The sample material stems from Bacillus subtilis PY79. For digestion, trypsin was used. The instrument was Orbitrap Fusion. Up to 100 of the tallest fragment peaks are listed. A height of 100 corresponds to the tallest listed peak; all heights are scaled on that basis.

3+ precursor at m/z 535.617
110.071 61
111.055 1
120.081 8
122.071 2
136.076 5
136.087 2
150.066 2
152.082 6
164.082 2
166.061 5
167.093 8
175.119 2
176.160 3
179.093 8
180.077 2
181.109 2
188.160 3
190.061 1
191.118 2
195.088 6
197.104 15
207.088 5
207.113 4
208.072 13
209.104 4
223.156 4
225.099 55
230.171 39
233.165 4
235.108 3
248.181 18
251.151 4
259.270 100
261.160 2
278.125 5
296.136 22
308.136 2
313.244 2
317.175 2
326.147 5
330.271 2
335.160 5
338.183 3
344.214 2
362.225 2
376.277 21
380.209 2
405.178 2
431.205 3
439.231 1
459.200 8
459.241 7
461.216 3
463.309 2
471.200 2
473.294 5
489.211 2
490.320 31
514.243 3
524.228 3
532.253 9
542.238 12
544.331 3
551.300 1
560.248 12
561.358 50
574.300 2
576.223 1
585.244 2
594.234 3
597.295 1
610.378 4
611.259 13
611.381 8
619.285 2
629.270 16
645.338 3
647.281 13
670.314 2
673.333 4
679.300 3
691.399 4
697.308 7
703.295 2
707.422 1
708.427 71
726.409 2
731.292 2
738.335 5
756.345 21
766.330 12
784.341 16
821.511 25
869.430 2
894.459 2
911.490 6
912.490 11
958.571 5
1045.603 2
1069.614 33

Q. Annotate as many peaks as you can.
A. y1 (376.28), y2 (490.32), y3 (561.36), y4 (708.43), y5 (821.51), y6 (958.57), y7 (1045.60), b2 (225.10), b3 (296.14), b4 (459.20), b5 (560.25), b6 (647.28), b7 (784.34), y2-NH3 (473.29), y3-NH3 (544.33), y4-NH3 (691.40), b2-H2O (207.09), b3-H2O (278.13), b5-H2O (542.24), b6-H2O (629.27), b7-H2O (766.33), a2 (197.10), a4 (431.21), a5 (532.25), a6 (619.29), a7 (756.35), HA-CO internal (181.11), AY-CO internal (207.11), HA internal (209.10), HL-CO internal (223.16), LF-CO internal (233.17), AY internal (235.11), HL internal (251.15), LF internal (261.16), TSH-H2O internal (308.14), TSH internal (326.15), SHL internal (338.18), TSHL internal (439.23), YTSH internal (489.21), Imm-H (110.07), Imm-F (120.08), Imm-Y (136.08), cleaved tag (230.17)

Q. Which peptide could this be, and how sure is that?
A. SHAYTSHLFANK(tmt) [very high, 99%]

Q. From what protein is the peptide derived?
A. Large ribosomal subunit protein bL35 (rpmI, P55874), residues 25 to 36.